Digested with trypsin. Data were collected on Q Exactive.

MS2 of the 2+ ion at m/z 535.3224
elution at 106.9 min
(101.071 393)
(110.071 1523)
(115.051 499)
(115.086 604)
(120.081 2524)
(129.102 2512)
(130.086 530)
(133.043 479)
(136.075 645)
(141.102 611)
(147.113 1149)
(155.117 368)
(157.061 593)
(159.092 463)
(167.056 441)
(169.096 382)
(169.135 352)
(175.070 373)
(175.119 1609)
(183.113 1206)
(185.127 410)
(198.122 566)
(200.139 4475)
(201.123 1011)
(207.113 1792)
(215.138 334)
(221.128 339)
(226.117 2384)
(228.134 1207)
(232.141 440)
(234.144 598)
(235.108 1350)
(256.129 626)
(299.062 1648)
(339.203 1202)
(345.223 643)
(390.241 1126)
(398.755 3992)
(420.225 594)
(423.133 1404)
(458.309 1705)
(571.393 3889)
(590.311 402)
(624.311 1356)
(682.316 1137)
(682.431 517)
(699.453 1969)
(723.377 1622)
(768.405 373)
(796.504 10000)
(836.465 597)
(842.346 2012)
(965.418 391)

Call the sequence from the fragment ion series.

The precursor ion (m/z 535.3224, charge 2+) has a neutral mass of 1068.630 Da.

From a start of water plus a proton (19.018), the y ions read from the C-terminal end:
y1 175.119: +156.101 = R
y2 232.141: +57.022 = G
y3 345.223: +113.082 = L/I
y4 458.309: +113.086 = L/I
y5 571.393: +113.084 = L/I
y6 699.453: +128.060 = Q
y7 796.504: +97.051 = P
How far from the last y ion to MH+? 273.13 = a gap that could be C(+57.02) + L/I

What the steps support is [gap 273.13]PQLLLGR; they leave the rest open. Each L may be isoleucine.

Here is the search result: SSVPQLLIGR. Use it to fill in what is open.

The gap of 273.13 is SSV, calculated 273.132.
Whole peptide: calculated 1068.629 Da, measured 1068.630.

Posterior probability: 99%
Marked peaks:
175.119	y1
232.141	y2
345.223	y3
458.309	y4
571.393	y5
699.453	y6
796.504	y7
398.755	y7^2
175.070	b2
682.431	y6-NH3
390.241	y7-NH3^2
157.061	b2-H2O
256.129	b3-H2O
339.203	internal-PQL
101.071	immonium Q